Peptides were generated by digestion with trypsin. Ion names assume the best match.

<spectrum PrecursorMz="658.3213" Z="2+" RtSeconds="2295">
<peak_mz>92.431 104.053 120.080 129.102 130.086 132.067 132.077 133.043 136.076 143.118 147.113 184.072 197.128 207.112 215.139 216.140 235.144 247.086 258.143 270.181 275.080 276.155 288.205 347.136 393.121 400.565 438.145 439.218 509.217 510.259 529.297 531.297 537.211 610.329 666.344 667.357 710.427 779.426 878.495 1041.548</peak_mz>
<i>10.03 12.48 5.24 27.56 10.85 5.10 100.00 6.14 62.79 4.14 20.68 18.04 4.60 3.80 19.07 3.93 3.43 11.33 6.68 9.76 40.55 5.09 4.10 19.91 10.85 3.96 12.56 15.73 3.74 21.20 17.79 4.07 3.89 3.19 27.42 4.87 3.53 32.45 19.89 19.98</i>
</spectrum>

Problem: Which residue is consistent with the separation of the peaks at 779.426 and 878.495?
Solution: The difference is 99.069, which corresponds to valine (V), residue mass 99.068.

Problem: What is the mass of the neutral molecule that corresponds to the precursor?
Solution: First m/z − 1.00728, then × 2: 1314.628 Da.

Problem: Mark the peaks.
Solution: {"y1 +K": 147.113, "y2 +E": 276.155, "y3 +Y": 439.218, "y4 +A": 510.259, "y6 +GV": 666.344, "y7 +L": 779.426, "y8 +V": 878.495, "b2 +(cam)-GC(cam)": 275.080, "b3 +Y": 438.145, "b4 +V": 537.211, "y1-H2O": 129.102, "y1-NH3": 130.086, "y2-H2O": 258.143, "a2": 247.086, "a4": 509.217, "VLG internal": 270.181, "immonium C(cam)": 133.043, "immonium Y": 136.076}

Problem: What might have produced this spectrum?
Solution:
1. (cam)-GC(cam)YVLGVAYEK (0.85)

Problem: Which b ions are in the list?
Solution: b2, b3 and b4.